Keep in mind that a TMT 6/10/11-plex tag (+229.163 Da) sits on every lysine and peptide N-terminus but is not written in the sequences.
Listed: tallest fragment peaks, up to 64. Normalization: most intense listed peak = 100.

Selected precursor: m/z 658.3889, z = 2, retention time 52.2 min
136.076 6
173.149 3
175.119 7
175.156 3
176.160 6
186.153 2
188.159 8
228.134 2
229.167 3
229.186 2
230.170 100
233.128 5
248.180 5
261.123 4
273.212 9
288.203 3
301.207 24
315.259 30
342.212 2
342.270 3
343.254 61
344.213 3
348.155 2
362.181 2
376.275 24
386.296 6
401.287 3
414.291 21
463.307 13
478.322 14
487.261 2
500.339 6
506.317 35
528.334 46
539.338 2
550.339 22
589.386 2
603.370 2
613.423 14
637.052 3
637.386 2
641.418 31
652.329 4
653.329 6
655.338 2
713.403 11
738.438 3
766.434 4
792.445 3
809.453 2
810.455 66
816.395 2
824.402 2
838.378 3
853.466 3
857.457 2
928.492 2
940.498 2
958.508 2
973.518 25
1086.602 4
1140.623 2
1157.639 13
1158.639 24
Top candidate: LYPYSSK [high, 99%]
Molecular formula: C57[13C]8H100N10[15N]2O16
Theoretical neutral mass: 1314.7589 Da
Precursor mass error: +3.3 ppm
Bonds covered: 6 of 6
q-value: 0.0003
Observed mass: 1314.763 Da
Order not fixed by the main ion series: none
Fragment ions:
136.076 6 imm. Y
173.149 3 ?
175.119 7 ?
175.156 3 ?
176.160 6 ?
186.153 2 ?
188.159 8 ?
228.134 2 ?
229.167 3 ?
229.186 2 ?
230.170 100 whole tag
233.128 5 internal YP-28
248.180 5 ?
261.123 4 internal YP
273.212 9 ?
288.203 3 ?
301.207 24 ?
315.259 30 a1
342.212 2 ?
342.270 3 ?
343.254 61 b1
344.213 3 ?
348.155 2 internal PYS
362.181 2 ?
376.275 24 y1
386.296 6 ?
401.287 3 ?
414.291 21 ?
463.307 13 y2
478.322 14 a2
487.261 2 y6^2
500.339 6 ?
506.317 35 b2
528.334 46 ?
539.338 2 ?
550.339 22 y3
589.386 2 ?
603.370 2 b3
613.423 14 ?
637.052 3 ?
637.386 2 ?
641.418 31 ?
652.329 4 ?
653.329 6 ?
655.338 2 ?
713.403 11 y4
738.438 3 a4
766.434 4 b4
792.445 3 y5-18
809.453 2 ?
810.455 66 y5
816.395 2 ?
824.402 2 ?
838.378 3 ?
853.466 3 b5
857.457 2 ?
928.492 2 ?
940.498 2 b6
958.508 2 ?
973.518 25 y6
1086.602 4 ?
1140.623 2 ?
1157.639 13 ?
1158.639 24 ?

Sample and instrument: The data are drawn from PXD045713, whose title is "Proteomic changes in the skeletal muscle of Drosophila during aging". Sampled organism(s): Drosophila melanogaster. Sample conditions: run type: fraction series; strain: w1118; material: thorax (skeletal muscle), male; mixed conditions: age 1 week and 8 weeks; fraction: 10. The digesting enzyme was trypsin. Data were collected with HCD fragmentation on Orbitrap Fusion.